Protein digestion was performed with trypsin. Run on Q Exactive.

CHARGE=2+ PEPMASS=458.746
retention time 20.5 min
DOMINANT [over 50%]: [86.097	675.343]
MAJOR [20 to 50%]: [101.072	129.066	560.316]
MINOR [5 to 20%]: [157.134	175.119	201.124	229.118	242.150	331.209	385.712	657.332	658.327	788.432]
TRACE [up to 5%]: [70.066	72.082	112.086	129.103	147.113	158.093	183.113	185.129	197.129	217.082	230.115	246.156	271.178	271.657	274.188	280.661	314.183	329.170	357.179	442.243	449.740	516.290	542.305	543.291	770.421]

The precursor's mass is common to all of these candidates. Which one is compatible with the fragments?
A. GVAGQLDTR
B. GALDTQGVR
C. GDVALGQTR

Option B.

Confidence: almost certain, 99%
Peaks accounted for: 72.082 = Imm-V, 86.097 = Imm-L/I, 101.072 = a2+, 112.086 = Imm-R-NH3, 129.066 = b2+, 157.134 = int AL-CO, 158.093 = y1-NH3+, 175.119 = y1+, 185.129 = int AL, 201.124 = int LD-CO, 217.082 = int DT, 229.118 = int LD, 230.115 = int TQ, 242.150 = b3+, 271.657 = y5-H2O++, 274.188 = y2+, 280.661 = y5++, 314.183 = y3-NH3+, 329.170 = y6-H2O++, 331.209 = y3+, 357.179 = b4+, 385.712 = y7-H2O++, 442.243 = y4-NH3+, 449.740 = precursor-H2O++, 542.305 = y5-H2O+, 543.291 = y5-NH3+, 560.316 = y5+, 657.332 = y6-H2O+, 675.343 = y6+, 770.421 = y7-H2O+, 788.432 = y7+